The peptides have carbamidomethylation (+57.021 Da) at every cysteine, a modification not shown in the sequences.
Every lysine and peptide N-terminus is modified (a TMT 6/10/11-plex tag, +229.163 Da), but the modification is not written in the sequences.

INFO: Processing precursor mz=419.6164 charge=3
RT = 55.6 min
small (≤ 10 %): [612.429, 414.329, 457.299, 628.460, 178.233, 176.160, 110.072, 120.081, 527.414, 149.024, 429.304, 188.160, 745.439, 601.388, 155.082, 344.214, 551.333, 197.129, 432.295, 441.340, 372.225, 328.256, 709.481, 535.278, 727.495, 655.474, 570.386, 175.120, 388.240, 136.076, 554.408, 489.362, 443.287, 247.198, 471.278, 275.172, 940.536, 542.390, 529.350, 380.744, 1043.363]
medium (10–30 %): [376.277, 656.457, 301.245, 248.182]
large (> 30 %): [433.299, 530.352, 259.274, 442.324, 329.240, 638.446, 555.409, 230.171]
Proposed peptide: VILTAPGK (0.99)
Chemical formula: C53[13C]8H107N11[15N]2O14
Share of listed intensity explained: 75%
Backbone bonds with an ion: 7 of 7
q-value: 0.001
Protein: Glyceraldehyde-3-phosphate dehydrogenase 2 (gapB, O34425)
Protein's organism: Bacillus subtilis
Fragment annotation: 433.299 y2, 530.352 y3, 442.324 b2, 329.240 b1, 638.446 b4-H2O, 555.409 b3, 230.171 intact tag, 376.277 y1, 656.457 b4, 301.245 a1, 414.329 a2, 628.460 a4, 527.414 a3, 601.388 y4, 155.082 PG internal, 709.481 b5-H2O, 727.495 b5

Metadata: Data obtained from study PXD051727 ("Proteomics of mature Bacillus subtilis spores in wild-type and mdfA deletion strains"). The sample comes from Bacillus subtilis PY79. Sample details: strain: PY79; material: mature spores; extract: high pH reversed-phase peptide fraction; fraction: 7. Proteins were cut into peptides with trypsin. Tandem mass spectra were obtained on Orbitrap Fusion.